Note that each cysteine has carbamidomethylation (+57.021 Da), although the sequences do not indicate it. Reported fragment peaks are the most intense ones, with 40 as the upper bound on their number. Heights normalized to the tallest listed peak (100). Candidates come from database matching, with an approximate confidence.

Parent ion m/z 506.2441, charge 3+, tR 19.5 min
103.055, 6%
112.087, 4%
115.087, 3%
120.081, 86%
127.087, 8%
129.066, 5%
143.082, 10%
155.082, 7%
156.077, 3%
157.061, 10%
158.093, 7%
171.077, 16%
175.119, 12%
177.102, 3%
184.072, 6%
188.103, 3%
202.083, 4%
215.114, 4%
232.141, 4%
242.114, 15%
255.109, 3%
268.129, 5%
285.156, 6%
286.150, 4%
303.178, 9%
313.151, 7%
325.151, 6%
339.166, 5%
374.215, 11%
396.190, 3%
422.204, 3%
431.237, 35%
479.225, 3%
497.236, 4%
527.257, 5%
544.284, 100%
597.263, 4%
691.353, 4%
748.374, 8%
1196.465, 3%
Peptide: GAQGP[+15.9949]P[+15.9949]GATGFP[+15.9949]GAAGR
P(correct): 60%
Could also be: other - 40%
Fragment assignments: 175.119 y1 +R | 232.141 y2 +G | 303.178 y3 +A | 374.215 y4 +A | 431.237 y5 +G | 544.284 y6 +P[+15.9949] | 691.353 y7 +F | 748.374 y8 +G | 129.066 b2 +GA | 597.263 b7 | 158.093 y1-NH3 | 215.114 y2-NH3 | 286.150 y3-NH3 | 527.257 y6-NH3 | 115.087 AA-CO internal | 143.082 AA internal | 171.077 GP[+15.9949] internal | 242.114 P[+15.9949]GA internal | 313.151 P[+15.9949]GAA internal | 112.087 imm. R-NH3 | 120.081 imm. F

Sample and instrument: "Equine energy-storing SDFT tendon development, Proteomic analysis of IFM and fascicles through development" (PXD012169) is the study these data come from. The sample derives from Equus caballus. Recorded for this sample: material: superficial digital flexor tendon fascicles; time: 1-2 years. The protein sample was treated with trypsin for digestion. Acquisition instrument: Q Exactive.